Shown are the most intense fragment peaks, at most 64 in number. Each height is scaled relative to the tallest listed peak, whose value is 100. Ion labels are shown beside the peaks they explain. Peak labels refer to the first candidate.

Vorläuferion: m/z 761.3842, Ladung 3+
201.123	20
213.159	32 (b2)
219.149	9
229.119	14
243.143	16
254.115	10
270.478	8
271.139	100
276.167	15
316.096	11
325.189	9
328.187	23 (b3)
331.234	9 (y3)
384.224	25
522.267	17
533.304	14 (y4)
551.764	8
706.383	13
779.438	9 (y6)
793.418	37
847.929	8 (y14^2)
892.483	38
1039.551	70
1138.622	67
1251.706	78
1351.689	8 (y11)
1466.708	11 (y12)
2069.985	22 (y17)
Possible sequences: {"VLDLM[+15.9949]DLDNSQDKFVW[+15.9949]AIK": 0.40, "anything else": 0.60}
Neutral mass: 2281.131 Da

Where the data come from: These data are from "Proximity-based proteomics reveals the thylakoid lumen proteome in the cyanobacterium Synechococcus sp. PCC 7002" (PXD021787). The study's record names Synechococcus sp. and Picosynechococcus sp. PCC 7002. Experimental condition: strain: PCC 7002; material: cells; medium: A+ medium, 37 °C, continuous light; treatment: biotin-phenol 2.5 mM 30 min then H2O2 10 mM 1 min (APEX2 labelling); extract: streptavidin enrichment of biotinylated proteins, on-bead trypsin digest. Proteins were subjected to digestion with trypsin. Spectra were acquired on Q Exactive HF-X. Fragments with a clear isotope pattern were recalculated as singly charged ions.